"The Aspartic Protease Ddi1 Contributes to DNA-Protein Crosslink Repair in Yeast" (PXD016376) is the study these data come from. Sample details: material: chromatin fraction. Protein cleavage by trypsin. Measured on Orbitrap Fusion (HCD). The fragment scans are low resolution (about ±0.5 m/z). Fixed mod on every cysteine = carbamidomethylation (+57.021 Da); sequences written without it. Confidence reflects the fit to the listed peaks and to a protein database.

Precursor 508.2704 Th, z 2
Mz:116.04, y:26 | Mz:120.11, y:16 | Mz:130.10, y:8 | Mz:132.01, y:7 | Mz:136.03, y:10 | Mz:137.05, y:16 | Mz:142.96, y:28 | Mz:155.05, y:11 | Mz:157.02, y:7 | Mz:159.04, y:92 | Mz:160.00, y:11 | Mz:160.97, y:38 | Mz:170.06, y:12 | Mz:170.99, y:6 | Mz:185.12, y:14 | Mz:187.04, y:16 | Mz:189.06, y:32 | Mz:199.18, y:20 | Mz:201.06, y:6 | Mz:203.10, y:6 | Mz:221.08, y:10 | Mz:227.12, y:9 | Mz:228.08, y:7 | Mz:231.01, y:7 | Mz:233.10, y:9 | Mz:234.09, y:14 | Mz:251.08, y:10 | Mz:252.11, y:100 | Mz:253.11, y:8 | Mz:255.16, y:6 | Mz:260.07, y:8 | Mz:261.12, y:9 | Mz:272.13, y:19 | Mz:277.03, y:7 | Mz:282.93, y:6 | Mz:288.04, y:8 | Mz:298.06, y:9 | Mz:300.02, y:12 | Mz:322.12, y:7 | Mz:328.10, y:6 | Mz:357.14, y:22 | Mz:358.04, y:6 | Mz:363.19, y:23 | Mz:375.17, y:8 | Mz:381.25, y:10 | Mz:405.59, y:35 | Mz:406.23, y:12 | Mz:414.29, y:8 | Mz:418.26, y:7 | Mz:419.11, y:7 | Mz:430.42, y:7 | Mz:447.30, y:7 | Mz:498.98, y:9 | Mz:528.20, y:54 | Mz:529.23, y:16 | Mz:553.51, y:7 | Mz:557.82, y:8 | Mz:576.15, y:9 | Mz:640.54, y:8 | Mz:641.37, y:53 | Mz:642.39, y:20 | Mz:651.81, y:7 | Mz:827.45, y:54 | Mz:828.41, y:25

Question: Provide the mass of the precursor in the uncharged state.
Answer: In daltons, 1014.526, from (m/z − 1.00728) × 2.

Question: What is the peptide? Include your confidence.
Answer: STWLFEPK(+8.01)
Conf.: firm, 99%
Also possible: -

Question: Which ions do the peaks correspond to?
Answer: [(120.11, "imm F"), (137.05, "y1-H2O"), (155.05, "y1"), (159.04, "imm W"), (160.97, "a2"), (189.06, "b2"), (234.09, "y2-H2O"), (252.11, "y2"), (357.14, "b3-H2O"), (358.04, "b3-H2O+i"), (363.19, "y3-H2O"), (375.17, "b3"), (381.25, "y3"), (414.29, "y6^2"), (528.20, "y4"), (529.23, "y4+i"), (641.37, "y5"), (642.39, "y5+i"), (827.45, "y6"), (828.41, "y6+i")]

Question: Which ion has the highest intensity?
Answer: At m/z 252.11: y2, corresponding to the last 2 residues (PK), charge 1+.

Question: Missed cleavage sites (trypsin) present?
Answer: None present.

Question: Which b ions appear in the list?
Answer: b2 and b3.